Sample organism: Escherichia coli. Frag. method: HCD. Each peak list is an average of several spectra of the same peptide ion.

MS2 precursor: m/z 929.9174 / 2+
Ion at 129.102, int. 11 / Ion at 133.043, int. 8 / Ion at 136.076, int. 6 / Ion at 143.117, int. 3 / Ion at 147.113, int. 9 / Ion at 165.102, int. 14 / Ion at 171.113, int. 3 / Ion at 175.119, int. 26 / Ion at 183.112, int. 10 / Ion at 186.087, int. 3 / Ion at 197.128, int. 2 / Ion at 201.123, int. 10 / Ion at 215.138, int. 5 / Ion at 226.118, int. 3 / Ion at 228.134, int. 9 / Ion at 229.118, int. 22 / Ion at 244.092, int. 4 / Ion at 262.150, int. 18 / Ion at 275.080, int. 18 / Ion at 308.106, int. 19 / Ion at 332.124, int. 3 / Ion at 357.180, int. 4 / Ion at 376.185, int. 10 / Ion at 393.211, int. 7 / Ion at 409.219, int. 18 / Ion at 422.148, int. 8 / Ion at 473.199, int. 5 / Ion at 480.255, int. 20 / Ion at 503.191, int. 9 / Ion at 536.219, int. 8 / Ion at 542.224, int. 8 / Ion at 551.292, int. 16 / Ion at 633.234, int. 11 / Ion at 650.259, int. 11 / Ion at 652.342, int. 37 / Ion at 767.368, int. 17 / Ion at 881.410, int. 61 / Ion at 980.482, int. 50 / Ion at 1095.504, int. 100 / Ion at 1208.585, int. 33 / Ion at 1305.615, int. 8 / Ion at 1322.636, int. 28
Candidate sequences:
1. LDFC[Carbamidomethyl]N[Deamidated]LDVNDTAAFSR | 99%
Mods: carbamidomethylation on C4 and deamidation on N5
Formula: C79H119N21O29S
Theoretical neutral mass: 1857.8203 Da
Intensity explained: 73%
Bonds covered: 14 of 15
Protein's organism: Escherichia coli
Stretches of unproven order: L1-D2
Interpreted peaks: 175.119 y1; 262.150 y2; 409.219 y3; 480.255 y4; 551.292 y5; 652.342 y6; 767.368 y7; 881.410 y8; 980.482 y9; 1095.504 y10; 1208.585 y11; 229.118 b2; 376.185 b3; 536.219 b4; 1305.615 y12-H2O; 633.234 b5-H2O; 201.123 a2; 308.106 internal-FC[Carbamidomethyl]; 133.043 C(cam) immonium